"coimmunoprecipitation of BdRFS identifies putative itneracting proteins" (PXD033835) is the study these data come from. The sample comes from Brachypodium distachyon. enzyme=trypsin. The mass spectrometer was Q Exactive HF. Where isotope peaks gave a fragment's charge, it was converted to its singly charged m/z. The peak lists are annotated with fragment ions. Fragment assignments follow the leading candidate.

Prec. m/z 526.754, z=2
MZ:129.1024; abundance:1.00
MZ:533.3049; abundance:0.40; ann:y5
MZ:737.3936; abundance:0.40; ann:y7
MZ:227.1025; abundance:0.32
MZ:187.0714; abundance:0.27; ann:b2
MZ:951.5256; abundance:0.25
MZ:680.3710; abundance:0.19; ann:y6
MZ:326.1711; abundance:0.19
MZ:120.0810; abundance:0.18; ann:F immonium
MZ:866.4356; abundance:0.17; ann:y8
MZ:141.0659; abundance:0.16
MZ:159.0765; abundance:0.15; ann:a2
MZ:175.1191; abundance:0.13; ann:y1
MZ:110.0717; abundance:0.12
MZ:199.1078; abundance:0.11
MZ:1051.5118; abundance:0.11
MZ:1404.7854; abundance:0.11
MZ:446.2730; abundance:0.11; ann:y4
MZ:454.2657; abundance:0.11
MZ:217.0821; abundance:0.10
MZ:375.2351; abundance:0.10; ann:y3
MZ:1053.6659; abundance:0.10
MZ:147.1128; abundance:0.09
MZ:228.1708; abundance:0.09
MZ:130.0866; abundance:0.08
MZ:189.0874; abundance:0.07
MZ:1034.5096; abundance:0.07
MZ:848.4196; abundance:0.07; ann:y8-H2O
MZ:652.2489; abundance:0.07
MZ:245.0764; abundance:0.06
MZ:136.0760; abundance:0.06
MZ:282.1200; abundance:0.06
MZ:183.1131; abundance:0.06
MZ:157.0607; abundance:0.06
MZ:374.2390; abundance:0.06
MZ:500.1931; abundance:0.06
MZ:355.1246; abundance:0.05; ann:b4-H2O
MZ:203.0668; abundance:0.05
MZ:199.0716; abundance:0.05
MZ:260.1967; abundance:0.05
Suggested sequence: ADEGFSATVR
ID confidence: 99%
Also possible: n/a
Modifications: none
Chemical formula: C44H69N13O17
Theoretical neutral mass: 1051.4934 Da
Backbone bonds with an ion: 7 of 9
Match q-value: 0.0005
Protein match: PH domain-containing protein (LOC100835762, I1H5X4)
Order not shown by the fragments: A1-D2, T8-V9